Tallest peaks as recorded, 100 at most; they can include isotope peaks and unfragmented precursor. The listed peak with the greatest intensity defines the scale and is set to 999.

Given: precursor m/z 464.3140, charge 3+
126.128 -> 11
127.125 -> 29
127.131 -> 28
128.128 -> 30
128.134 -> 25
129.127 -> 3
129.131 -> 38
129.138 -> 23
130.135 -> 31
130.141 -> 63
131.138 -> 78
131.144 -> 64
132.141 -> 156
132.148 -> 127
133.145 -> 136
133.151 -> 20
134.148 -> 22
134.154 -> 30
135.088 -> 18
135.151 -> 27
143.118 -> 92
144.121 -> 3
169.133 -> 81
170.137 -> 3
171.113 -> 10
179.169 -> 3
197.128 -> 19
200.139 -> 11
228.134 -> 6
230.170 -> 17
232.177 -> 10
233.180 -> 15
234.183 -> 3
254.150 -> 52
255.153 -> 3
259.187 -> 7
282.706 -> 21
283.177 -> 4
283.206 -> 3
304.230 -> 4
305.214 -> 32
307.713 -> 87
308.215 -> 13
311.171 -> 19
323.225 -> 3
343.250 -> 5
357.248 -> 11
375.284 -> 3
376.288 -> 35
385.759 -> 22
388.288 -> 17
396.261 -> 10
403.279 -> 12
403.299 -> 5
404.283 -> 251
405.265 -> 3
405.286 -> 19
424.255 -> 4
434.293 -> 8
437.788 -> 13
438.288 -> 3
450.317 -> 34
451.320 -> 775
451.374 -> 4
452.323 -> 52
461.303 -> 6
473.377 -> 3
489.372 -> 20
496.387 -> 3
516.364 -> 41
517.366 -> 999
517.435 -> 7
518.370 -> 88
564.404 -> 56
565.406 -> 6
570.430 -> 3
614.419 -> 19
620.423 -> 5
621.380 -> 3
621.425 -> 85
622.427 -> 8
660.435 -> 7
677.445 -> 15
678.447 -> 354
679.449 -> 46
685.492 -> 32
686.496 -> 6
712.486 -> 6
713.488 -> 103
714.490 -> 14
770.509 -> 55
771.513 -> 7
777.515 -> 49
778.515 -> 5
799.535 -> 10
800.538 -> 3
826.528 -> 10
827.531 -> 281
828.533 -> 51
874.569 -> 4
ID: (tmtpro)-VLPVGGIK(tmtpro) 99%
Elemental formula: C53[13C]14H117N11[15N]4O15
Theoretical neutral mass: 1389.9205 Da
Matched intensity: 92%
Backbone bonds with an ion: 7 of 7
Measured neutral mass: 1389.920 Da
Order taken from the database: none
Identified fragments: 126.128 tag reporter, 127.125 tag reporter, 127.131 tag reporter, 128.128 tag reporter, 128.134 tag reporter, 129.127 tag reporter, 129.131 tag reporter, 129.138 tag reporter, 130.135 tag reporter, 130.141 tag reporter, 131.138 tag reporter, 131.144 tag reporter, 132.141 tag reporter, 132.148 tag reporter, 133.145 tag reporter, 133.151 tag reporter, 134.148 tag reporter, 134.154 tag reporter, 135.151 tag reporter, 143.118 int. GI-CO, 144.121 int. GI-CO+i, 169.133 int. PV-CO, 170.137 int. PV-CO+i, 171.113 int. GI, 197.128 int. PV, 228.134 int. GGI, 254.150 int. PVG, 255.153 int. PVG+i, 282.706 y(2)^2, 283.206 y(2)^2+i, 305.214 tag ion, 311.171 int. PVGG, 376.288 a(1), 404.283 b(1), 405.286 b(1)+i, 424.255 int. PVGGI, 434.293 y(1)-NH3, 437.788 y(6)^2, 438.288 y(6)^2+i, 451.320 y(1), 452.323 y(1)+i, 489.372 a(2), 517.366 b(2), 518.370 b(2)+i, 564.404 y(2), 565.406 y(2)+i, 614.419 b(3), 621.425 y(3), 622.427 y(3)+i, 660.435 y(4)-H2O, 678.447 y(4), 679.449 y(4)+i, 685.492 a(4), 686.496 a(4)+i, 713.488 b(4), 714.490 b(4)+i, 770.509 b(5), 771.513 b(5)+i, 777.515 y(5), 778.515 y(5)+i, 799.535 a(6), 800.538 a(6)+i, 827.531 b(6), 828.533 b(6)+i, 874.569 y(6)

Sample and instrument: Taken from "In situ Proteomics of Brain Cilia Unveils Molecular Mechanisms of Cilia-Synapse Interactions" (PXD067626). organism=Mus musculus. Protease for the digest: trypsin. Fragmentation: HCD.